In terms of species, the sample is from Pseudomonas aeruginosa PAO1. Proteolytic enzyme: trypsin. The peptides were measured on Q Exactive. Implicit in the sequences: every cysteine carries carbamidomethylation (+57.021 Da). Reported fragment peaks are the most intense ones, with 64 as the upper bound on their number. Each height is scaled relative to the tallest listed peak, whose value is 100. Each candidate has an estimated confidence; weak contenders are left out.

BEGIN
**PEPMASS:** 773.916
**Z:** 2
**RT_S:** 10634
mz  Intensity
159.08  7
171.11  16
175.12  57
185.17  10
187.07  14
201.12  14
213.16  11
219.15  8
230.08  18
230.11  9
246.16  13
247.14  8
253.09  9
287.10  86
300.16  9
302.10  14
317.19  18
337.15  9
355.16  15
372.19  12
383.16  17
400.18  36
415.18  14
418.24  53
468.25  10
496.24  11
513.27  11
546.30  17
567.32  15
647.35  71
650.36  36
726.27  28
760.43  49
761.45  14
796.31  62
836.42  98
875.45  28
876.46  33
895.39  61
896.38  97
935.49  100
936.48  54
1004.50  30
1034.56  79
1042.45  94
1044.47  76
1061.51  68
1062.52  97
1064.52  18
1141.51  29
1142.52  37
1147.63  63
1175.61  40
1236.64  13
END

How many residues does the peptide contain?
Number of residues: 15.

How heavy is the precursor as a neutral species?
It is 1545.817 Da, since (m/z − 1.00728) × 2 gives that value.

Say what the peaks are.
175.12 y1, 230.08 b2, 287.10 b3, 372.19 a4, 383.16 b4-NH3, 400.18 b4, 418.24 y3-NH3, 468.25 y9++, 496.24 b5-NH3, 513.27 b5, 650.36 y6, 836.42 y8, 935.49 y9, 1034.56 y10, 1147.63 y11

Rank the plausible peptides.
DNGLLVVGEAGSLFR
Assignment confidence: 0.99
Probable second peptide in the scan: DIEDHDAVFVLGEDLTQTAAR (3+, m/z 772.38): 246.16 y2, 317.19 y3, 546.30 y5, 647.35 y6, 760.43 y7, 796.31 b7, 875.45 y8, 895.39 b8, 1004.50 y9, 1042.45 b9